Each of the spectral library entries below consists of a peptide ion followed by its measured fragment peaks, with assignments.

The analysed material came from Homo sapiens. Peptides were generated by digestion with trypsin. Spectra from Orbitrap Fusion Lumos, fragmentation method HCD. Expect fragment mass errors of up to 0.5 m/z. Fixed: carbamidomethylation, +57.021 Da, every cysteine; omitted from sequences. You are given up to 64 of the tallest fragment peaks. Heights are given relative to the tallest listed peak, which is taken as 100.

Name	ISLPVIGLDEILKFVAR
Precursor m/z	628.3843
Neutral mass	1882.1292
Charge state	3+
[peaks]
• 155.12 → 22
• 156.99 → 15
• 169.26 → 39
• 173.20 → 15 a2 or y3^2
• 183.18 → 26 b2-18
• 185.10 → 15
• 197.14 → 37
• 201.07 → 34 b2
• 240.03 → 28
• 251.98 → 15
• 268.13 → 34
• 288.28 → 17
• 296.24 → 16 b3-18
• 299.25 → 16
• 310.19 → 23
• 325.04 → 18
• 367.12 → 16
• 369.13 → 27
• 371.39 → 19
• 386.90 → 20
• 398.30 → 14
• 403.22 → 15
• 404.25 → 16
• 492.31 → 21 y4
• 515.07 → 18
• 516.07 → 16
• 522.48 → 16
• 551.34 → 16
• 552.42 → 17
• 556.64 → 15
• 574.15 → 36
• 588.17 → 14
• 593.40 → 27
• 599.17 → 17
• 600.29 → 28
• 603.38 → 27 y5-17
• 604.65 → 15
• 607.25 → 17
• 610.40 → 41
• 611.28 → 52
• 619.55 → 18
• 620.29 → 28 y5
• 631.26 → 15 y11^2
• 648.40 → 15
• 653.30 → 24
• 687.69 → 100 y12^2
• 688.51 → 24
• 714.93 → 15
• 728.50 → 27
• 733.48 → 19 y6
• 737.37 → 21 y13^2
• 785.44 → 41 y14^2
• 786.09 → 61
• 801.56 → 15
• 813.60 → 21
• 837.49 → 16
• 886.30 → 16
• 887.58 → 33
• 888.52 → 16
• 988.63 → 29
• 1090.63 → 21 y9
• 1158.64 → 29
• 1260.81 → 21 y11
• 1373.91 → 20 y12
$$$$
Match probability: 99%

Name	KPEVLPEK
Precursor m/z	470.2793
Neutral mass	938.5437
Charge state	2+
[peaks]
• 101.17 → 8 a1
• 102.10 → 9
• 110.10 → 5
• 129.15 → 93 y1-18
• 130.20 → 41
• 147.14 → 63 y1
• 165.16 → 6
• 175.09 → 10
• 195.15 → 8
• 197.31 → 5
• 199.12 → 14
• 215.19 → 9
• 223.15 → 12
• 225.15 → 5
• 226.21 → 24 b2
• 227.12 → 34
• 276.21 → 5 y2
• 303.28 → 7
• 326.22 → 23
• 337.28 → 11 b3-18
• 340.45 → 6
• 355.13 → 20 b3
• 356.04 → 7 b3 M+1
• 359.04 → 6
• 373.24 → 92 y3
• 374.24 → 13 y3 M+1
• 388.56 → 7
• 406.52 → 47 y7^2
• 411.31 → 17
• 416.33 → 7
• 417.32 → 7
• 439.28 → 26
• 440.35 → 6
• 452.12 → 10
• 454.10 → 17
• 461.22 → 10 precursor-18^2
• 461.90 → 52
• 464.21 → 12
• 486.37 → 16 y4
• 487.22 → 7
• 519.62 → 6
• 545.41 → 6
• 550.27 → 9 b5-17
• 567.34 → 31 b5
• 568.37 → 9
• 574.63 → 13
• 584.49 → 6
• 585.40 → 11 y5
• 586.37 → 8
• 632.38 → 8
• 633.46 → 11
• 637.22 → 6
• 640.27 → 5
• 640.90 → 7
• 665.49 → 7
• 714.50 → 20 y6
• 715.67 → 6 y6 M+1
• 716.48 → 10
• 765.45 → 5 a7
• 792.49 → 6
• 793.48 → 27 b7
• 794.41 → 15 b7 M+1
• 811.49 → 100 y7
• 812.52 → 33 y7 M+1
$$$$
Match probability: 99%